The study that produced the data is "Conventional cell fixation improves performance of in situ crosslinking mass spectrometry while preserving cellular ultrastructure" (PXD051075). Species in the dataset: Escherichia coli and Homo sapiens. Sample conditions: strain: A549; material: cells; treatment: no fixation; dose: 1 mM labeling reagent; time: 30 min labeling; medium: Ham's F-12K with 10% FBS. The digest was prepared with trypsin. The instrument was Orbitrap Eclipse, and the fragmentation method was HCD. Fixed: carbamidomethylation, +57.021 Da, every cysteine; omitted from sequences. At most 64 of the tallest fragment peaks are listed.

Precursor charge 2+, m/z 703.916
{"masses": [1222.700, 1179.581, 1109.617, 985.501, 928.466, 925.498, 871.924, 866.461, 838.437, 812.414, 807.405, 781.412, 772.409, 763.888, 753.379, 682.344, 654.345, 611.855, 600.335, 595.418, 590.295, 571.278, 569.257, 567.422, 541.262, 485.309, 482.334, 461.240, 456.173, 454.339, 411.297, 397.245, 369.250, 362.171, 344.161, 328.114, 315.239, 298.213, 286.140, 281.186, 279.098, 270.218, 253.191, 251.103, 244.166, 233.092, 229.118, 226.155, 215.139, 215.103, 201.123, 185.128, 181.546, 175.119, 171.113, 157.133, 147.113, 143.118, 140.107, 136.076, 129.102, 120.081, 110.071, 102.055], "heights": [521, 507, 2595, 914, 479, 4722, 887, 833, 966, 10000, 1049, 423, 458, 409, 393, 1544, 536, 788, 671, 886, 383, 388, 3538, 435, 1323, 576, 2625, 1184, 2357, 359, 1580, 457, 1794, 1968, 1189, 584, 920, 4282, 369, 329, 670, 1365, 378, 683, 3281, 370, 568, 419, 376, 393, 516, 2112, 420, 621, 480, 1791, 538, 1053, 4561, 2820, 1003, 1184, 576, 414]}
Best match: LAIK[+56.0262]LPDDQIPK (confidence 0.90)
PTMs: propionylation on K4
Elemental formula: C65H111N15O19
Monoisotopic mass: 1405.8181 Da
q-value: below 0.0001
Source protein: ATP-dependent 6-phosphofructokinase, platelet type (PFKP, Q01813)
Residues: 397-408
Taxon: Homo sapiens
Measured neutral mass: 1405.817 Da
Fragment ions:
| m/z | ion |
|---|---|
| 129.102 | y1-H2O |
| 147.113 | y1 |
| 157.133 | a2 |
| 185.128 | b2 |
| 226.155 | y2-H2O |
| 244.166 | y2 |
| 270.218 | a3 |
| 298.213 | b3 |
| 328.114 | int(PDD) |
| 369.250 | int(AIK[+56.0262]) |
| 411.297 | int(IK[+56.0262]L) |
| 454.339 | a4 |
| 456.173 | int(PDDQ) |
| 482.334 | b4 |
| 485.309 | y4 |
| 567.422 | a5 |
| 569.257 | int(PDDQI) |
| 595.418 | b5 |
| 600.335 | y5 |
| 611.855 | y10++ |
| 812.414 | y7 |
| 925.498 | y8 |
| 1109.617 | y9 |
| 1222.700 | y10 |